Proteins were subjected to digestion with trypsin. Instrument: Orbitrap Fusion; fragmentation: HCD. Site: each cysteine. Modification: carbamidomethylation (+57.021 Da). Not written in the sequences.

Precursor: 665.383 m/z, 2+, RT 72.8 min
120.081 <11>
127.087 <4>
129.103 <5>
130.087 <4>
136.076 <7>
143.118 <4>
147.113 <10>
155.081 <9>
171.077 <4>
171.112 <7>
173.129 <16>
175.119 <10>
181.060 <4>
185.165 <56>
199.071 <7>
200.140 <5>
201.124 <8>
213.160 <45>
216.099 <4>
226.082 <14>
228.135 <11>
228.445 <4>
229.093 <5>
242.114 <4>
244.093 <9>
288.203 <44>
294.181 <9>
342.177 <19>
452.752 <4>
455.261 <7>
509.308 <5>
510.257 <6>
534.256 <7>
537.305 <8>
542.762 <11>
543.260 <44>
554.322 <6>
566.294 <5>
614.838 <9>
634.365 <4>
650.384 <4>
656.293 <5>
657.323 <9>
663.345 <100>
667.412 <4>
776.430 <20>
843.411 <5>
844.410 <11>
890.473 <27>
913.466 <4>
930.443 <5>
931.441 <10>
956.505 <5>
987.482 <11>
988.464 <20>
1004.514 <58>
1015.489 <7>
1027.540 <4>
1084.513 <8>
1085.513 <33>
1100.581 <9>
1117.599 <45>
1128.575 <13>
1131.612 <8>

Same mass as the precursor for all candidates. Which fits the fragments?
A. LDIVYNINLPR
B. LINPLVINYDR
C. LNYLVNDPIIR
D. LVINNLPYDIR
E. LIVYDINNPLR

The peptide is LVINNLPYDIR (D). Ion types: b and y; matched: 1 for A, 1 for B, 3 for C, 10 for D and 3 for E.

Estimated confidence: confident
Peak annotations: 175.119 [y1+] | 288.203 [y2+] | 566.294 [y4+] | 663.345 [y5+] | 776.430 [y6+] | 890.473 [y7+] | 1004.514 [y8+] | 1117.599 [y9+] | 213.160 [b2+] | 667.412 [b6+] | 987.482 [y8-NH3+] | 1100.581 [y9-NH3+] | 537.305 [b5-NH3+] | 650.384 [b6-NH3+] | 185.165 [a2+] | 200.140 [IN-CO internal] | 228.135 [IN internal] | 229.093 [NN internal] | 342.177 [INN internal] | 455.261 [INNL internal] | 136.076 [imm. Y]